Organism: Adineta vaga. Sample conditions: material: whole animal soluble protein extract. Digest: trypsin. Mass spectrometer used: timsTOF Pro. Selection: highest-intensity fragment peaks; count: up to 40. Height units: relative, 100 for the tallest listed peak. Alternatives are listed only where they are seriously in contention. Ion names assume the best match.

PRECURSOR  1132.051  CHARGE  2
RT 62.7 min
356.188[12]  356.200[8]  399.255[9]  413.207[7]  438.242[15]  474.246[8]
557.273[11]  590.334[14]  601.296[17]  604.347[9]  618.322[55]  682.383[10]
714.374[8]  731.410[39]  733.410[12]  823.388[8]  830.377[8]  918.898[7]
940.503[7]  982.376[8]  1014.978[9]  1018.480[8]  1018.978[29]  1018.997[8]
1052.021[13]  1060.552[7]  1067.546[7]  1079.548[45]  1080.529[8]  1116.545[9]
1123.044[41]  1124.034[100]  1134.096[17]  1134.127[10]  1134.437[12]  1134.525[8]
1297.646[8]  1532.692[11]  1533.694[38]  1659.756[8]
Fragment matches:
ion	m/z
b5	618.322
precursor-H2O++	1123.044
b6	731.410
b5-NH3	601.296
b4-NH3	438.242
a5	590.334
b3	356.188
y13	1532.692
b17-NH3++	1014.978
y17++	1018.480
b6-NH3	714.374
y14++	823.388
Peptide: QVQVYIPSSHWYSYYSGAK
Probability: 60%
Other possibilities: something else 40%
Observed mass: 2262.087 Da